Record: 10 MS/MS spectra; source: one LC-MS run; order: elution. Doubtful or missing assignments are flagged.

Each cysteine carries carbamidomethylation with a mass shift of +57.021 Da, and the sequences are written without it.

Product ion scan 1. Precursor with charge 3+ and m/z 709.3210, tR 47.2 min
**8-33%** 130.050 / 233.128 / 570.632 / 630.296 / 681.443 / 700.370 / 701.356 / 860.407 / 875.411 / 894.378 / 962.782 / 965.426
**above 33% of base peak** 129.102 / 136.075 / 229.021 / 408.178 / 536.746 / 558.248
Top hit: KLGEM[Oxidation]WNNTAADDKQPYE 0.60
Peak labels: y1-H2O at 130.050, imm Y at 136.075, y3 at 408.178, b9-H2O^2+ at 536.746, b7 at 875.411, y7 at 894.378, y8 at 965.426

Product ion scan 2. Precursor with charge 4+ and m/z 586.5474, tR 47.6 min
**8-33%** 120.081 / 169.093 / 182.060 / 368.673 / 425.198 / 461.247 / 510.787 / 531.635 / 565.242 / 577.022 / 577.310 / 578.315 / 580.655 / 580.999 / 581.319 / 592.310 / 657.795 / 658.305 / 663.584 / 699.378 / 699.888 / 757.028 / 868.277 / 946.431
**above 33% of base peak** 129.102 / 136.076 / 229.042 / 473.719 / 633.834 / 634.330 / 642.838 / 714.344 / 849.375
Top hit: KGQPREPQVYTLPPSREEMT 0.90
Peak labels: imm Y at 136.076, y7^2+ at 425.198, b8^2+ at 461.247, y8^2+ at 473.719, b9^2+ at 510.787, b10^2+ at 592.310, b11-H2O^2+ at 633.834, b11-NH3^2+ at 634.330, b11^2+ at 642.838, b12^2+ at 699.378, y7 at 849.375, y8 at 946.431

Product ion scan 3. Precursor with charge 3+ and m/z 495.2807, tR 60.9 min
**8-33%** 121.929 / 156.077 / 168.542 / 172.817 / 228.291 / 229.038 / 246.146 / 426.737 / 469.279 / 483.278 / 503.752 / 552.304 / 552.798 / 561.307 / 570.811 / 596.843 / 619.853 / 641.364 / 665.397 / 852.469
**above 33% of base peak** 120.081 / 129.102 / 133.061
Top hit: KARGLPDNISSVLN 0.90
Peak labels: y1 at 133.061, y2 at 246.146, b8^2+ at 426.737, b9^2+ at 483.278, b11-H2O^2+ at 561.307, b12^2+ at 619.853, b8 at 852.469

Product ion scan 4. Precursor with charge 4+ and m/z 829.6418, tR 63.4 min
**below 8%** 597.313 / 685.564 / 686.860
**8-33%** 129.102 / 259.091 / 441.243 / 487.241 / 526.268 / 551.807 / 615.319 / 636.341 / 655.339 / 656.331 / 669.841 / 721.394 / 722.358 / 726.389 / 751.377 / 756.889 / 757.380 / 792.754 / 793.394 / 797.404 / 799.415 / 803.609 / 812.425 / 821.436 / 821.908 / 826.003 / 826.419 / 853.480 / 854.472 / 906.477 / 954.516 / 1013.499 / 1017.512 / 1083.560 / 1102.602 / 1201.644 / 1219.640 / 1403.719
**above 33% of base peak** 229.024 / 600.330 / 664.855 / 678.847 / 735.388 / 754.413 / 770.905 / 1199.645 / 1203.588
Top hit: KGTEAPAVVTEEEDDDEETAPPVIAPRPDHT 0.90
Peak labels: b5 at 487.241, y10^2+ at 551.807, y11^2+ at 600.330, b7 at 655.339, y6 at 722.358, b8 at 754.413, y7 at 793.394, b9 at 853.480, y8 at 906.477, b10 at 954.516, b11 at 1083.560, y10 at 1102.602, y11 at 1199.645

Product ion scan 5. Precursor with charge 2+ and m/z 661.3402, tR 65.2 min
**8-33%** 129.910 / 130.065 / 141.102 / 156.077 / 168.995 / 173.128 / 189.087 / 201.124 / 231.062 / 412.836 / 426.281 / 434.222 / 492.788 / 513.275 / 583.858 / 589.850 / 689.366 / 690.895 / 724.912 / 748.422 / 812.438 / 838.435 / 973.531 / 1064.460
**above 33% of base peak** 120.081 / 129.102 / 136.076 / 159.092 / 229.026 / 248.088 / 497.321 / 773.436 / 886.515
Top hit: KNAAQFLLSTND 0.90
Peak labels: imm F at 120.081, y2-NH3 at 231.062, y2 at 248.088, b5 at 513.275, b7 at 773.436, b8 at 886.515, b9 at 973.531

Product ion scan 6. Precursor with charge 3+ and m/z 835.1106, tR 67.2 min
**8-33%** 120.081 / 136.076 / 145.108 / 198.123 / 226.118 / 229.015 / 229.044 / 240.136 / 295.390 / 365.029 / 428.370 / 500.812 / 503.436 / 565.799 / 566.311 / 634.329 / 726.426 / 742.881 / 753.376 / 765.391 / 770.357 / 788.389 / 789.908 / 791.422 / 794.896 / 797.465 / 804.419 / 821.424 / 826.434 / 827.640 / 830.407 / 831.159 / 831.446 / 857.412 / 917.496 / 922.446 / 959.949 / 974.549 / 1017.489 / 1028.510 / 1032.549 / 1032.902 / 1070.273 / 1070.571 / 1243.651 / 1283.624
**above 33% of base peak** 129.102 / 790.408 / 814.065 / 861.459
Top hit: KTKVIESTQDLGNDLAGVM[Oxidation]ALQR 0.60
Peak labels: b10^2+ at 565.799, y5 at 634.329, y7-CH4SO at 726.426, b14^2+ at 765.391, y8-CH4SO at 797.465, y8 at 861.459, y9 at 974.549

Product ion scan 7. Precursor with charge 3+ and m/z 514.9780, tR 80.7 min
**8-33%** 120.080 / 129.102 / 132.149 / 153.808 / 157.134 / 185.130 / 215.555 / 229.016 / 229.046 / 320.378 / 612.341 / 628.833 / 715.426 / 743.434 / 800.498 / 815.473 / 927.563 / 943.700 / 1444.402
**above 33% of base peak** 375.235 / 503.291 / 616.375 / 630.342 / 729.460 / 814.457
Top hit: KALTSEIALLQSRL 0.90
Peak labels: int(AL-CO) at 157.134, int(AL) at 185.130, y3 at 375.235, y4 at 503.291, b6-H2O at 612.341, y5 at 616.375, b6 at 630.342, y6 at 729.460, b7 at 743.434, y7 at 800.498, b8 at 814.457

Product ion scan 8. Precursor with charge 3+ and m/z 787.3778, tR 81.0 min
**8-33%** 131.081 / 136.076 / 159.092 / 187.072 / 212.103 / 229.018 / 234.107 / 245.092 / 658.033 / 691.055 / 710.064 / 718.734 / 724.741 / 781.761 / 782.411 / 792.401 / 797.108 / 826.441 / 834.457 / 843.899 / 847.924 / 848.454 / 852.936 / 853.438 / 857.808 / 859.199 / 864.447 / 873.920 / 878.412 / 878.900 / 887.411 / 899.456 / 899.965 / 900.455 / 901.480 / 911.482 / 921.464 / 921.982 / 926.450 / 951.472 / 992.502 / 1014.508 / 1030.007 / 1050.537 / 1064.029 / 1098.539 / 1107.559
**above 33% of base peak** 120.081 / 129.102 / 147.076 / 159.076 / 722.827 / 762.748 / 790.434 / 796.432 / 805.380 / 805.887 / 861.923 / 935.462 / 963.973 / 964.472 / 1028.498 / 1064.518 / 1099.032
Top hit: KGLFGGSGQTFDREELFGEASAG 0.90
Peak labels: imm F at 120.081, y2 at 147.076, y3 at 234.107, b15^2+ at 805.380, b15^2+ iso1 at 805.887, b16-H2O^2+ at 852.936, b16-H2O^2+ iso1 at 853.438, b16^2+ at 861.923, b17-H2O^2+ at 926.450, b17^2+ at 935.462, b18^2+ at 963.973, b18^2+ iso1 at 964.472, b19^2+ at 1028.498, b20^2+ at 1064.029, b21-H2O^2+ at 1098.539, b21-NH3^2+ at 1099.032

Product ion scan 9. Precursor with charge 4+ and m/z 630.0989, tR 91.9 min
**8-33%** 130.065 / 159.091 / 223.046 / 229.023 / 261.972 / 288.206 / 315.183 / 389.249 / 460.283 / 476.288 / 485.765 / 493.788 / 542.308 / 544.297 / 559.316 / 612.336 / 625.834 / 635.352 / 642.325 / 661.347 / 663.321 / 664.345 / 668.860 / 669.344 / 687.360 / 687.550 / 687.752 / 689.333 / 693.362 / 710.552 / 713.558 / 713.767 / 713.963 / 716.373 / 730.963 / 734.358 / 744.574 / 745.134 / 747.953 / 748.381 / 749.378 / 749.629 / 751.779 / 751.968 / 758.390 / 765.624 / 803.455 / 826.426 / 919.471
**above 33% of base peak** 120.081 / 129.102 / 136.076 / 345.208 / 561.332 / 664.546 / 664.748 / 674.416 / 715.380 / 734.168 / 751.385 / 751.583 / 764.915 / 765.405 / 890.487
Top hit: KLKEPSIKCVDMVVSELTATIR 0.90
Peak labels: y2 at 288.206, y3 at 389.249, y4 at 460.283, y5 at 561.332, y16^3+ at 612.336, prec-NH3^4+ at 625.834, y6 at 674.416, b12^2+ at 715.380, b13^2+ at 764.915, y7 at 803.455, y8 at 890.487

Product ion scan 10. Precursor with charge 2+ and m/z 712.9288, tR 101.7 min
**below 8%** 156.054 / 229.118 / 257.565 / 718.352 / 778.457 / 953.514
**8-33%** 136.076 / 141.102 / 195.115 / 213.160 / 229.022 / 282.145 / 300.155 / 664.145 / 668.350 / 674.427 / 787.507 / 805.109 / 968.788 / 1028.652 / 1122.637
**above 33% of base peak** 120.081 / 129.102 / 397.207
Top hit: KALTFLLLQPPSP 0.90
Peak labels: imm F at 120.081, y3-H2O at 282.145, y3 at 300.155, y4 at 397.207, b6 at 674.427, b7 at 787.507, b9 at 1028.652

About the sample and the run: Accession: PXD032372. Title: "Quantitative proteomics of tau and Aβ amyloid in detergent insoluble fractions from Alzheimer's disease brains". Taxon: Homo sapiens. Sample details: material: frontal cortex; clinical group: Alzheimer's disease. Proteins were subjected to digestion with Lys-N. Data were collected with HCD fragmentation on Orbitrap Eclipse.